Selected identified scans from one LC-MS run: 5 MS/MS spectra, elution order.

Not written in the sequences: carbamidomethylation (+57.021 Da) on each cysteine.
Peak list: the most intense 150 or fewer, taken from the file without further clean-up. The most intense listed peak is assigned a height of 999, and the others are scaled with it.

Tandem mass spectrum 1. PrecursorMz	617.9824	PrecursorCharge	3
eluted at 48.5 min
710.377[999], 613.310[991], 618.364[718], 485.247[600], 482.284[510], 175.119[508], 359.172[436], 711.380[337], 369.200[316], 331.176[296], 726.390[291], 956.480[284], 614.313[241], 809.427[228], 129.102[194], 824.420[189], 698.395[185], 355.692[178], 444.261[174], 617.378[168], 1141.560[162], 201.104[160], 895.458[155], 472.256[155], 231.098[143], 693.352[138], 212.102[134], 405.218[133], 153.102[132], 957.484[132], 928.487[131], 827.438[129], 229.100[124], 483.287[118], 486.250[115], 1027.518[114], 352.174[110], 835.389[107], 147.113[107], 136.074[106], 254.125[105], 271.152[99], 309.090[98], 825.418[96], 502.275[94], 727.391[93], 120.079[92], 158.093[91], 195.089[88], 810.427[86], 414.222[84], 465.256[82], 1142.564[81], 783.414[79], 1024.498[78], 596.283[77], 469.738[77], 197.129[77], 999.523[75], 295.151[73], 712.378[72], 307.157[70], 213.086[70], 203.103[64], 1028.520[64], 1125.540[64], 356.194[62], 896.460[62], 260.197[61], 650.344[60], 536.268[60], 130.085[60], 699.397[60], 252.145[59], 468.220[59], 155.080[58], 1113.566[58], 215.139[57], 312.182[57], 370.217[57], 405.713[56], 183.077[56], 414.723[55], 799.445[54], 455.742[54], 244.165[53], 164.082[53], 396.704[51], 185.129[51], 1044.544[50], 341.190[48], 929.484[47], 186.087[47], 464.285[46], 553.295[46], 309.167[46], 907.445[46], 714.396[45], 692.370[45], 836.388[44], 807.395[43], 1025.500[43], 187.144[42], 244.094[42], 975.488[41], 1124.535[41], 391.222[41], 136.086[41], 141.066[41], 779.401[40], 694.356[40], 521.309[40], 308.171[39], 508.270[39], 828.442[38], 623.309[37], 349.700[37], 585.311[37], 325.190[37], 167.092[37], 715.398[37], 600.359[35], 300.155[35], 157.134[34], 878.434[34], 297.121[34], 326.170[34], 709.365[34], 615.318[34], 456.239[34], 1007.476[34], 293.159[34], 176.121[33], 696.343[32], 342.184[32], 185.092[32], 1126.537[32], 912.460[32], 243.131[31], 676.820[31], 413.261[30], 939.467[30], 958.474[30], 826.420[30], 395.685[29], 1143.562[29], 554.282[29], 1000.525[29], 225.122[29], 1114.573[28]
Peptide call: NRVDQLTEANPMLGHR isolated at M+1
Conf.: 0.99
Elemental formula: C76H127N27O25S | Explained intensity: 69% | Protein's organism: Treponema denticola
Identified fragments: y1-NH3 = 158.093, int GH-CO = 167.092, y1 = 175.119, y1 isotope = 176.121, int AN = 186.087, int LT-CO = 187.144, int GH = 195.089, int LT-H2O = 197.129, int PM-CO = 201.104, int TE-CO = 203.103, int NP = 212.102, int TE-H2O = 213.086, int LT = 215.139, int PM = 229.100, int TE = 231.098, int DQ = 244.094, b2-NH3 = 254.125, b2 = 271.152, y2-NH3 = 295.151, b5++ = 307.157, int LGH = 308.171, int PML = 342.184, y3-NH3 = 352.174, y6++ = 355.692, y6++ isotope = 356.194, y3 = 369.200, b3 = 370.217, b7-H2O++ = 405.218, b7-NH3++ = 405.713, b7++ = 414.222, b7++ isotope = 414.723, y4-NH3 = 465.256, b4-NH3 = 468.220, b8-H2O++ = 469.738, y4 = 482.284, y4 isotope = 483.287, b4 = 485.247, b4 isotope = 486.250, int PMLGH = 536.268, a5 = 585.311, b5-NH3 = 596.283, b5 = 613.310, b5 isotope = 614.313, b5 2nd isotope = 615.318, b12-NH3++ = 676.820, y6-NH3 = 693.352, y6-NH3 isotope = 694.356, a6 = 698.395, a6 isotope = 699.397, b6-NH3 = 709.365, y6 = 710.377, y6 isotope = 711.380, y6 2nd isotope = 712.378, b6 = 726.390, b6 isotope = 727.391, a7 = 799.445, y7-NH3 = 807.395, b7-H2O = 809.427, b7-H2O isotope = 810.427, y7 = 824.420, y7 isotope = 825.418, y7 2nd isotope = 826.420, b7 = 827.438, b7 isotope = 828.442, y8-NH3 = 878.434, y8 = 895.458, y8 isotope = 896.460, a8 = 928.487, a8 isotope = 929.484, b8 = 956.480, b8 isotope = 957.484, a9 = 999.523, a9 isotope = 1000.525, y9-NH3 = 1007.476, y9 = 1024.498, y9 isotope = 1025.500, b9 = 1027.518, b9 isotope = 1028.520, a10 = 1113.566, a10 isotope = 1114.573, b10-NH3 = 1124.535, y10 = 1125.540, y10 isotope = 1126.537, b10 = 1141.560, b10 isotope = 1142.564, b10 2nd isotope = 1143.562

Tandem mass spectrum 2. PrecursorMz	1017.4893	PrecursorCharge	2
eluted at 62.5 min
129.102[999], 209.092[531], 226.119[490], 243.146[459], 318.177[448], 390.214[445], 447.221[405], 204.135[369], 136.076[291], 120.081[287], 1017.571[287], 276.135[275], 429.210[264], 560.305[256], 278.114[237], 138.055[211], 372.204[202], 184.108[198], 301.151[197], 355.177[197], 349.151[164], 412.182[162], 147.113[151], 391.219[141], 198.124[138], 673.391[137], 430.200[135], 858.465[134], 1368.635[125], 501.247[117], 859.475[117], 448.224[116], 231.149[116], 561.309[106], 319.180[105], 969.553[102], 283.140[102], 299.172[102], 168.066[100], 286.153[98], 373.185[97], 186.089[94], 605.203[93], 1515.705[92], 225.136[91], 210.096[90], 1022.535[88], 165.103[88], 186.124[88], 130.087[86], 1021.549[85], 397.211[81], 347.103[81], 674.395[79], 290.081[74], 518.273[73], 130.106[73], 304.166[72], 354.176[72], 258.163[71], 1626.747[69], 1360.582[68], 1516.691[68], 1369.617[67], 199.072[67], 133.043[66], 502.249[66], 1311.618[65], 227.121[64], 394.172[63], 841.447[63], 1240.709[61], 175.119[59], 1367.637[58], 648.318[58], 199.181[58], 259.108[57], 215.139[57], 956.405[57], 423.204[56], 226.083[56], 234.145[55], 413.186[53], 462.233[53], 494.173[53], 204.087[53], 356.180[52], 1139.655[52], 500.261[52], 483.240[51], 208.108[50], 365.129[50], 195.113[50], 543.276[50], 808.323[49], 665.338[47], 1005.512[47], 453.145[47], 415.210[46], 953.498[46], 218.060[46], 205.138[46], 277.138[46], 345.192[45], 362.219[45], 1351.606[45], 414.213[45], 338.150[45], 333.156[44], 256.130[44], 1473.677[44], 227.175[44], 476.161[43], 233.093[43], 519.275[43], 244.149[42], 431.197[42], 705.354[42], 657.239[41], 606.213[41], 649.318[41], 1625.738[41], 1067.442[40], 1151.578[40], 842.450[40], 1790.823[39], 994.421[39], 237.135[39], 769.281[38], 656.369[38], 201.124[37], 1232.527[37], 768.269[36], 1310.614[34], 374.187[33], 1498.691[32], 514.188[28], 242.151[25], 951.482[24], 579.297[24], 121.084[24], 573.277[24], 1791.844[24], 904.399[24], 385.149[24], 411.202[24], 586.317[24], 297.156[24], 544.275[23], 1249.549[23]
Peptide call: NKFQFGCEYGQLIENGK isolated at M+2
Conf.: 0.99
Elemental formula: C90H134N24O28S | Explained intensity: 61% | Protein's organism: Treponema denticola
Identified fragments: F immonium = 120.081, F immonium isotope = 121.084, y1-H2O = 129.102, y1-NH3 = 130.087, y1-H2O isotope = 130.106, C(cam) immonium = 133.043, Y immonium = 136.076, y1 = 147.113, int GQ = 186.089, y2-H2O = 186.124, int LI-CO = 199.181, y2 = 204.135, y2 isotope = 205.138, int GC = 218.060, b2-H2O = 225.136, b2-NH3 = 226.119, b2-NH3 isotope = 227.121, int LI = 227.175, int QL = 242.151, b2 = 243.146, b2 isotope = 244.149, int FQ = 276.135, int FQ isotope = 277.138, int CE = 290.081, int GQL = 299.172, y3-NH3 = 301.151, y3 = 318.177, y3 isotope = 319.180, int QFG = 333.156, int GCE = 347.103, int YGQ = 349.151, a3 = 362.219, int FGC = 365.129, b3-H2O = 372.204, b3-NH3 = 373.185, b3-NH3 isotope = 374.187, b3 = 390.214, b3 isotope = 391.219, int FQF = 423.204, y4-H2O = 429.210, y4 = 447.221, y4 isotope = 448.224, int CEY = 453.145, int YGQL = 462.233, int FGCE = 494.173, b4-H2O = 500.261, b4-NH3 = 501.247, b4-NH3 isotope = 502.249, b4 = 518.273, b4 isotope = 519.275, y5-NH3 = 543.276, y5-NH3 isotope = 544.275, y5 = 560.305, y5 isotope = 561.309, b5-NH3 = 648.318, b5-NH3 isotope = 649.318, y6-NH3 = 656.369, b5 = 665.338, y6 = 673.391, y6 isotope = 674.395, y8-NH3 = 841.447, y8-NH3 isotope = 842.450, y8 = 858.465, y8 isotope = 859.475, y11 = 1310.614, y11 isotope = 1311.618, y12 = 1367.637, y12 isotope = 1368.635, y14-NH3 = 1625.738, y14-NH3 isotope = 1626.747

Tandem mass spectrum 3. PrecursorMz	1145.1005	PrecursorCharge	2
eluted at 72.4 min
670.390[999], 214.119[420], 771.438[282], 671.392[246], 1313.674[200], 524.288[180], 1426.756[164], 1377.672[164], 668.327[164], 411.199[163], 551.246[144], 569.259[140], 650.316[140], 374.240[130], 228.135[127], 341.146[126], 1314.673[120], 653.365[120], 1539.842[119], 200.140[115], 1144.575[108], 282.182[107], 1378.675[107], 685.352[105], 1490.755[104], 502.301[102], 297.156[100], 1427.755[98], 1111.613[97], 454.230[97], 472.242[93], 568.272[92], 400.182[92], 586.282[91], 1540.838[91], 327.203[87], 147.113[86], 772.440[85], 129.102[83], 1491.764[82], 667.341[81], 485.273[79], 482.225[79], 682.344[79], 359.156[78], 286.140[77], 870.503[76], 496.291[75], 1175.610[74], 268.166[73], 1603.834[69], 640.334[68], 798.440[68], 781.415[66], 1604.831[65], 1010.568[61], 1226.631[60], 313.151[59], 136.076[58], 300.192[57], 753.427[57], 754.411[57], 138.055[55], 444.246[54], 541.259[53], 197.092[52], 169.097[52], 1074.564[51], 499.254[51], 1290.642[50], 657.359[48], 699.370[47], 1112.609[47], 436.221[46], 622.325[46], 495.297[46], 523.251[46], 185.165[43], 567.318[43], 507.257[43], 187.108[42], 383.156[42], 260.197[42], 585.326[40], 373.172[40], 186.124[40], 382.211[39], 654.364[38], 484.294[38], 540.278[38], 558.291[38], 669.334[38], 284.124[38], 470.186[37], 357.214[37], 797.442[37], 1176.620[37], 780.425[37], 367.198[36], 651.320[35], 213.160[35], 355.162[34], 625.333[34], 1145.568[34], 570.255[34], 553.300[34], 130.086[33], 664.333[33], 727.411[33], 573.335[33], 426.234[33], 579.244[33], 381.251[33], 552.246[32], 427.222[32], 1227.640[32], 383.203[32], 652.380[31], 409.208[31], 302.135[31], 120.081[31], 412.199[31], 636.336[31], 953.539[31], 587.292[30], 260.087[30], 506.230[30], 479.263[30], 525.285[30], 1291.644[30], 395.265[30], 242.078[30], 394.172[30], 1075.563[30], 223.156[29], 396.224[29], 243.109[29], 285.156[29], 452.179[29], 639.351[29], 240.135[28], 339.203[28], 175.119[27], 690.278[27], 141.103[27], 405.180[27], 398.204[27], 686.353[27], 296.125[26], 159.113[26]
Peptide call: VNIGDSVIISDTGM(ox)VTPAQNIK isolated at M+1
Conf.: 0.98
Elemental formula: C97H166N26O35S | Explained intensity: 71% | Protein's organism: Treponema denticola
Identified fragments: y1-H2O = 129.102, y1-NH3 = 130.086, int PA-CO = 141.103, y1 = 147.113, int SV-CO = 159.113, int PA = 169.097, int VI-CO = 185.165, a2 = 186.124, int SV = 187.108, b2-NH3 = 197.092, int NI-CO = 200.140, int VI = 213.160, b2 = 214.119, int NI = 228.135, int GDS-H2O = 242.078, int QN = 243.109, int GDS = 260.087, y2 = 260.197, int SVI-H2O = 282.182, int DSV-H2O = 284.124, int NIG = 285.156, int IGD = 286.140, int PAQ = 297.156, int SVI = 300.192, int DSV = 302.135, b3 = 327.203, y3-NH3 = 357.214, int GDSV = 359.156, b4-NH3 = 367.198, int IGDS = 373.172, y3 = 374.240, int TPAQ = 398.204, int NIGD = 400.182, int TGM(ox)V = 405.180, int PAQN = 411.199, int PAQN isotope = 412.199, b5-NH3 = 482.225, y4-NH3 = 485.273, b5 = 499.254, y4 = 502.301, a6 = 558.291, b6-H2O = 568.272, b6-NH3 = 569.259, y5 = 573.335, b6 = 586.282, y6-NH3 = 653.365, y6-NH3 isotope = 654.364, a7 = 657.359, b7-H2O = 667.341, b7-NH3 = 668.327, b7-NH3 isotope = 669.334, y6 = 670.390, y6 isotope = 671.392, b7 = 685.352, b7 isotope = 686.353, y7-H2O = 753.427, y7-NH3 = 754.411, y7 = 771.438, y7 isotope = 772.440, b8-H2O = 780.425, b8-NH3 = 781.415, b8 = 798.440, y8 = 870.503, y9-CH4SO = 953.539, y10-CH4SO = 1010.568, y10 = 1074.564, y10 isotope = 1075.563, y11-CH4SO = 1111.613, y11-CH4SO isotope = 1112.609, y11 = 1175.610, y11 isotope = 1176.620, y12 = 1290.642, y12 isotope = 1291.644, y13-CH4SO = 1313.674, y13-CH4SO isotope = 1314.673, y13 = 1377.672, y13 isotope = 1378.675, y14-CH4SO = 1426.756, y14-CH4SO isotope = 1427.755, y14 = 1490.755, y14 isotope = 1491.764, y15-CH4SO = 1539.842, y15-CH4SO isotope = 1540.838, y15 = 1603.834, y15 isotope = 1604.831

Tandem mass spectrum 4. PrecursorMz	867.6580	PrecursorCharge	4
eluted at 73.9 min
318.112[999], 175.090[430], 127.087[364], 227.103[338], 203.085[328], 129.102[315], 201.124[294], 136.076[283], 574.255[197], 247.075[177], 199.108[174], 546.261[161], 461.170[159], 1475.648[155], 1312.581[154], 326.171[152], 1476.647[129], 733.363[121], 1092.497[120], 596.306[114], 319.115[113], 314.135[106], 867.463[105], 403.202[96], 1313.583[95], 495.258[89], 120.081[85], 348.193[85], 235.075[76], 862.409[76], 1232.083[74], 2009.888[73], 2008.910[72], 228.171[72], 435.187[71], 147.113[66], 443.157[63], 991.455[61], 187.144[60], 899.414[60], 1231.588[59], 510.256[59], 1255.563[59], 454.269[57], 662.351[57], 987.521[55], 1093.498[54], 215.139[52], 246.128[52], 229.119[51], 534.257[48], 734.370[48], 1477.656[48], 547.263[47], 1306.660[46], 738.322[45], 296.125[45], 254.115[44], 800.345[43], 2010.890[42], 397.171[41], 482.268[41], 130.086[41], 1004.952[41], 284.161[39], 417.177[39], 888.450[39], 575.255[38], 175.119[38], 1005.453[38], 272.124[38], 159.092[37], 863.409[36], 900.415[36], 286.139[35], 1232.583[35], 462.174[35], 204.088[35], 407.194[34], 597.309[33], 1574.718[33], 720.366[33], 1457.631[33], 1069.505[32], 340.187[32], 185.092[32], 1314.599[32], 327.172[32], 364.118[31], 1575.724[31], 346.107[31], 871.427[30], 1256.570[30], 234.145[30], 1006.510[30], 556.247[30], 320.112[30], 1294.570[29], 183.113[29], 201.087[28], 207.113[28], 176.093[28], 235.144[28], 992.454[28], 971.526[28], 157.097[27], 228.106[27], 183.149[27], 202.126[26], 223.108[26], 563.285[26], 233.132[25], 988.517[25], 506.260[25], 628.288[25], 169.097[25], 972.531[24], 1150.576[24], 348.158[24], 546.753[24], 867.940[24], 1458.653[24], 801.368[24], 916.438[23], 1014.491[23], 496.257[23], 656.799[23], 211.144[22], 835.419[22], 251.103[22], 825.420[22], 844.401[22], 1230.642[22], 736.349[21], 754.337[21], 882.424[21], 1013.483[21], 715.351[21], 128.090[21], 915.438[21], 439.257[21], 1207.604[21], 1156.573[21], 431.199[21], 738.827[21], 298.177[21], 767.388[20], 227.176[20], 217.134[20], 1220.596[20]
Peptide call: AMDIPESM(ox)LPEVKPSSYVYGYTEEHTFGGSK isolated at M+2
Conf.: 0.98
Elemental formula: C154H229N35O52S2 | Explained intensity: 74% | Protein's organism: Treponema denticola
Identified fragments: F immonium = 120.081, y1-H2O = 129.102, y1-NH3 = 130.086, Y immonium = 136.076, y1 = 147.113, int PS-CO = 157.097, a2 = 175.090, a2 isotope = 176.093, int IP-CO = 183.149, int PS = 185.092, int PE-CO = 199.108, int DI-CO = 201.124, int DI-CO isotope = 202.126, b2 = 203.085, b2 isotope = 204.088, int IP = 211.144, int SY-CO = 223.108, int PE = 227.103, int PE isotope = 228.106, int VK = 228.171, int DI = 229.119, y2 = 234.145, int SM(ox) = 235.075, int MD = 247.075, int SY = 251.103, int PSS-H2O = 254.115, int PSS = 272.124, int PES-H2O = 296.125, int PES = 314.135, b3 = 318.112, b3 isotope = 319.115, int DIP = 326.171, int DIP isotope = 327.172, int IPE = 340.187, int ESM(ox)-H2O = 346.107, int SM(ox)L = 348.158, y4 = 348.193, int ESM(ox) = 364.118, a4 = 403.202, b4 = 431.199, int PSSY = 435.187, int LPEV = 439.257, int PEVK = 454.269, int PESM(ox) = 461.170, int PESM(ox) isotope = 462.174, y5 = 495.258, y5 isotope = 496.257, int PSSYV = 534.257, y10++ = 546.753, int PESM(ox)L = 574.255, int PESM(ox)L isotope = 575.255, y6 = 596.306, y6 isotope = 597.309, y11++ = 628.288, y12++ = 656.799, y7-H2O = 715.351, y7 = 733.363, y7 isotope = 734.370, y13++ = 738.322, y13++ isotope = 738.827, y8-H2O = 844.401, y8 = 862.409, y8 isotope = 863.409, y9 = 991.455, y9 isotope = 992.454, y18++ = 1004.952, y18++ isotope = 1005.453, y10 = 1092.497, y10 isotope = 1093.498, y22++ = 1231.588, y22++ isotope = 1232.083, y22++ 2nd isotope = 1232.583, y11 = 1255.563, y11 isotope = 1256.570, y12-H2O = 1294.570, y12 = 1312.581, y12 isotope = 1313.583, y13-H2O = 1457.631, y13 = 1475.648, y13 isotope = 1476.647, y13 2nd isotope = 1477.656, y14 = 1574.718, y14 isotope = 1575.724, y18 = 2008.910

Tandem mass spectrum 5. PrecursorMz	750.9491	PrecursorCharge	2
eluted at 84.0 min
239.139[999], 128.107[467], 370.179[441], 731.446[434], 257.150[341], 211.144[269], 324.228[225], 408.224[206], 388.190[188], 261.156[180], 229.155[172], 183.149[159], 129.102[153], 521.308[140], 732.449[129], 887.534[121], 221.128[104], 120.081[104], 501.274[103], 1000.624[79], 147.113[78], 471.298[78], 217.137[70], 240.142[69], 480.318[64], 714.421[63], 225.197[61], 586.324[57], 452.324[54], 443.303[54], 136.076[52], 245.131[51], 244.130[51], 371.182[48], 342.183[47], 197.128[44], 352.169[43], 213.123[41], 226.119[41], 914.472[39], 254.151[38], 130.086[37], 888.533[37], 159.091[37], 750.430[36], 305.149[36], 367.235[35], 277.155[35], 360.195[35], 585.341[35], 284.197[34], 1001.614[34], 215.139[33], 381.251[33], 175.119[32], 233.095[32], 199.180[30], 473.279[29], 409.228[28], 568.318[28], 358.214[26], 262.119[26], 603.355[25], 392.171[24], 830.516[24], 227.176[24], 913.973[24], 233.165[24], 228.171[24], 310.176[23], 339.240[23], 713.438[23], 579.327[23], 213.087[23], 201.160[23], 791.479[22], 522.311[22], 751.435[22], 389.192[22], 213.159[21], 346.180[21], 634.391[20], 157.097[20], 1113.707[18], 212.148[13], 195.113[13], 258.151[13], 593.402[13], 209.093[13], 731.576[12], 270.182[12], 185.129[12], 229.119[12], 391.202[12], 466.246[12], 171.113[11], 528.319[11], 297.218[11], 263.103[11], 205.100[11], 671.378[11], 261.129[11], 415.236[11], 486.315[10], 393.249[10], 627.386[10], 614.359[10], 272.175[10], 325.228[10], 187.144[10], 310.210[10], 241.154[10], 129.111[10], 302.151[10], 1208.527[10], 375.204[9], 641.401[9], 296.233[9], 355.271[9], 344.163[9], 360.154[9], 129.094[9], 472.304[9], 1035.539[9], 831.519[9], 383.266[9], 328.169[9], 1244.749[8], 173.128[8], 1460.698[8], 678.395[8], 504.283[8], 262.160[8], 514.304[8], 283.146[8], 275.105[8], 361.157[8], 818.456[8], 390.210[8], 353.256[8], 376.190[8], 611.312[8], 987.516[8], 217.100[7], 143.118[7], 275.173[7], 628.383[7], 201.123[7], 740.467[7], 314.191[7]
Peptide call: (ac)-ITMLLGVPLLFNK
Conf.: 0.90
Elemental formula: C72H121N15O17S | Mass error: +3.4 ppm | Explained intensity: 78% | Protein's organism: Treponema denticola
Identified fragments: F immonium = 120.081, a1 = 128.107, y1-H2O = 129.102, a1 isotope = 129.111, y1-NH3 = 130.086, int LG-CO = 143.118, y1 = 147.113, int GV = 157.097, int LG = 171.113, int PL-CO = 183.149, int VP = 197.128, int LL-CO = 199.180, int TM-CO = 205.100, int PL = 211.144, int PL isotope = 212.148, int ML-CO = 217.137, int LL = 227.176, a2 = 229.155, int TM = 233.095, b2-H2O = 239.139, b2-H2O isotope = 240.142, y2-NH3 = 244.130, int ML = 245.131, int GVP = 254.151, b2 = 257.150, b2 isotope = 258.151, y2 = 261.156, int FN = 262.119, y2 isotope = 262.160, int LGV = 270.182, int LLG = 284.197, int VPL = 310.210, int PLL = 324.228, int TML-H2O = 328.169, int TML = 346.180, int MLL = 358.214, a3 = 360.195, int LGVP = 367.235, b3-H2O = 370.179, b3-H2O isotope = 371.182, int LFN = 375.204, int LLGV = 383.266, b3 = 388.190, b3 isotope = 389.192, y3-NH3 = 391.202, y3 = 408.224, y3 isotope = 409.228, int MLLG = 415.236, int PLLF = 471.298, int PLLF isotope = 472.304, a4 = 473.279, b4 = 501.274, y4-NH3 = 504.283, y4 = 521.308, y4 isotope = 522.311, int PLLFN = 585.341, b5 = 614.359, y5 = 634.391, b6 = 671.378, y6-NH3 = 714.421, y6 = 731.446, y6 isotope = 732.449, y7 = 830.516, y7 isotope = 831.519, y8 = 887.534, y8 isotope = 888.533, y9 = 1000.624, y10 = 1113.707, y11 = 1244.749

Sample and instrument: Sample organism: Treponema denticola ATCC 35405. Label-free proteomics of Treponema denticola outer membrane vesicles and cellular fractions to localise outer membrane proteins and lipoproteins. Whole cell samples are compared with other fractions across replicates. The protein sample was treated with trypsin for digestion. Instrument: Q Exactive, HCD.